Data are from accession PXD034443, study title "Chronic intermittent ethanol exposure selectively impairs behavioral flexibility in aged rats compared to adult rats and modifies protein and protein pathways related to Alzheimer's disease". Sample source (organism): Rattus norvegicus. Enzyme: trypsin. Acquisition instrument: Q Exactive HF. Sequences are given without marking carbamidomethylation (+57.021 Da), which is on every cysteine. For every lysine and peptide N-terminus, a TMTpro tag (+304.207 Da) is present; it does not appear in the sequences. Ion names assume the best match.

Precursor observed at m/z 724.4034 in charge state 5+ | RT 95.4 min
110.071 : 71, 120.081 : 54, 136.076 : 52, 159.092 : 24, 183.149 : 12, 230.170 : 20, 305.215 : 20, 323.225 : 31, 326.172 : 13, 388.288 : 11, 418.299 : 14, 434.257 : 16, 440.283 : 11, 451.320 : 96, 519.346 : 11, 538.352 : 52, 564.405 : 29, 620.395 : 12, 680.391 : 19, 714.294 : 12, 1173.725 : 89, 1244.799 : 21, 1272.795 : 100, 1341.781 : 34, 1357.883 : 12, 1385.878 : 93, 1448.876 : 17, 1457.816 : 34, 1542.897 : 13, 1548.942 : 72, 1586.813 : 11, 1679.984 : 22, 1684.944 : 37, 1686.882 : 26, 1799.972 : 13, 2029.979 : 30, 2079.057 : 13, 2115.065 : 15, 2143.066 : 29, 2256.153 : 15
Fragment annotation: {"y1+": 451.320, "y2+": 564.405, "b5+": 1173.725, "b6+": 1272.795, "b7+": 1385.878, "b8+": 1548.942, "b9+": 1679.984, "a6+": 1244.799, "a7+": 1357.883, "internal-PID": 326.172, "imm(H)": 110.071, "imm(Y)": 136.076, "cleaved tag": 305.215}
Putative peptide: KHGLEVIYMIEPIDEYCVQQLK [90%]
Chemical formula: C146[13C]21H268N32[15N]6O45S2
Calculated monoisotopic mass: 3616.9819 Da
Explained intensity: 54%
Bond coverage: 7 of 21
Observed mass: 3616.981 Da